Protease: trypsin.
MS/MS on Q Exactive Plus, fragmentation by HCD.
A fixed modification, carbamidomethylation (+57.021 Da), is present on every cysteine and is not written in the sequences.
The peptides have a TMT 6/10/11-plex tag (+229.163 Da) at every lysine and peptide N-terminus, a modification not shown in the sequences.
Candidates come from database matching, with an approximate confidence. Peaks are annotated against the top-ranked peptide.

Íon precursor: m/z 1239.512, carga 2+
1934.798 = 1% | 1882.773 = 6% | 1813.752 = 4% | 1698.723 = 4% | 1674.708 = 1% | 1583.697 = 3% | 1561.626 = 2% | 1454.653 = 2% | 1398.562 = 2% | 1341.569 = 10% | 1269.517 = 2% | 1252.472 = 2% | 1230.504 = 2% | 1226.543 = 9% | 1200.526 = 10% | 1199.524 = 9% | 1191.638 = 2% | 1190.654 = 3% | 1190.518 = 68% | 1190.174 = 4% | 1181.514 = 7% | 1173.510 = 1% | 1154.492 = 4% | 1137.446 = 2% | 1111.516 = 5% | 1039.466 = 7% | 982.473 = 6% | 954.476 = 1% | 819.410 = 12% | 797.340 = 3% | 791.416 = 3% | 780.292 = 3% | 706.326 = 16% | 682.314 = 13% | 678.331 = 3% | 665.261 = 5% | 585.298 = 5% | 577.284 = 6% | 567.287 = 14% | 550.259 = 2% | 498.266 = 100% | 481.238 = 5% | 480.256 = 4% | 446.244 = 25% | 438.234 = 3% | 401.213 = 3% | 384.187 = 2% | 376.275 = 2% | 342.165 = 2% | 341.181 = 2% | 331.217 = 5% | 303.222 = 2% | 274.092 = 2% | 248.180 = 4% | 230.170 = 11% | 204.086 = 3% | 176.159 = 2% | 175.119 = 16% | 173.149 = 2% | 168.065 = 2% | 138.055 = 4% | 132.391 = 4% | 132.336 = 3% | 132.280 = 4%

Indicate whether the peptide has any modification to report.
Yes: phosphorylation on S14.

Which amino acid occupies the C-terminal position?
R, arginine.

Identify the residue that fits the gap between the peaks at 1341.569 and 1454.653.
The separation is 113.084, consistent with leucine or isoleucine (L/I) at residue mass 113.084.

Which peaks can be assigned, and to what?
y1 175.119 | tag ion 230.170 | a1 303.222 | b1 331.217 | y3-17 384.187 | y3 401.213 | b2 446.244 | y4-18 480.256 | y4-17 481.238 | y4 498.266 | y5-98 567.287 | b3 577.284 | y5 665.261 | a4 678.331 | y6-98 682.314 | b4 706.326 | y6 780.292 | a5 791.416 | y7-98 797.340 | b5 819.410 | a6 954.476 | b6 982.473 | y9-98 1039.466 | b7 1111.516 | y9 1137.446 | y10-98 1154.492 | precursor-98^2 1190.518 | b8 1226.543 | precursor-18^2 1230.504 | y10 1252.472 | y11-98 1269.517 | b9 1341.569 | y12-98 1398.562 | b10 1454.653 | y13-98 1561.626 | b11 1583.697 | y14-98 1674.708 | b12 1698.723 | b13 1813.752 | b14-98 1882.773 | y16-98 1934.798

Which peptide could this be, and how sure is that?
#1 TDMELYEDDLEDDS[+79.9663]PPER 0.99

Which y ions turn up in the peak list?
y1, y3, y4, y5, y6, y9 and y10.

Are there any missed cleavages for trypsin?
No site was missed.